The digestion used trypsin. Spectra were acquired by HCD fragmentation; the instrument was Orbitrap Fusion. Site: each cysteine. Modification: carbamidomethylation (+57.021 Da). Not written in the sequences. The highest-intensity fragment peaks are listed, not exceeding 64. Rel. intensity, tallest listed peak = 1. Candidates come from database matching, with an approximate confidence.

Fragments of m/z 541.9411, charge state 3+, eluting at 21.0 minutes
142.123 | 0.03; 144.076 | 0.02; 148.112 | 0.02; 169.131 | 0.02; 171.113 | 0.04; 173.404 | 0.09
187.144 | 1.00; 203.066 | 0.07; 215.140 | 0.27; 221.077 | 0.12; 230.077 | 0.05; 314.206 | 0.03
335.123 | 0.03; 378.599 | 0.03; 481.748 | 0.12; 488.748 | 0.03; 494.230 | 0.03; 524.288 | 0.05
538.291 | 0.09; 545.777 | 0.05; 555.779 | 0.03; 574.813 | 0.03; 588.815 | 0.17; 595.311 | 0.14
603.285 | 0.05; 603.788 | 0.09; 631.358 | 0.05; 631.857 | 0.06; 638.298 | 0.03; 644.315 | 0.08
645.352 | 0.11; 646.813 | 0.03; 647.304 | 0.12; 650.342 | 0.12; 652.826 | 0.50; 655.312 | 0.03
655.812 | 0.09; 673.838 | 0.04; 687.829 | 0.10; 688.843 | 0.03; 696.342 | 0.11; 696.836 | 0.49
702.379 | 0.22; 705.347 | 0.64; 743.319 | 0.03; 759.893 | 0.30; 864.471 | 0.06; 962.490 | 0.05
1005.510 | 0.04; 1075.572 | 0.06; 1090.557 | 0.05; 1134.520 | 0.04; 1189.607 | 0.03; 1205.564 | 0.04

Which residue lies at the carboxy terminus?
Serine, symbol S.

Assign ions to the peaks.
y2 (221.077) | y3 (335.123) | y10++ (555.779) | y12++ (655.812) | y13++ (705.347) | b2 (215.140) | b3 (314.206) | b8 (864.471) | b11++ (588.815) | b12++ (645.352) | b13++ (702.379) | b14++ (759.893) | y2-H2O (203.066) | y7-NH3 (743.319) | y12-H2O++ (646.813) | y12-NH3++ (647.304) | y13-H2O++ (696.342) | y13-NH3++ (696.836) | a2 (187.144) | VA internal (171.113) | ND internal (230.077) | PSQIND internal (655.312)

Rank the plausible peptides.
TIVAEGHRPSQINDS (confidence 0.99)

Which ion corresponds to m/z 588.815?
That's b11++ at m/z 588.815, in other words the first 11 residues (TIVAEGHRPSQ), charge 2+.

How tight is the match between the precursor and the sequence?
Expected m/z 541.9410; deviation +0.1 ppm.

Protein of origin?
Isoprenyl transferase (FEAC_22620, A0A0D8FRS3), residues 151 to 165.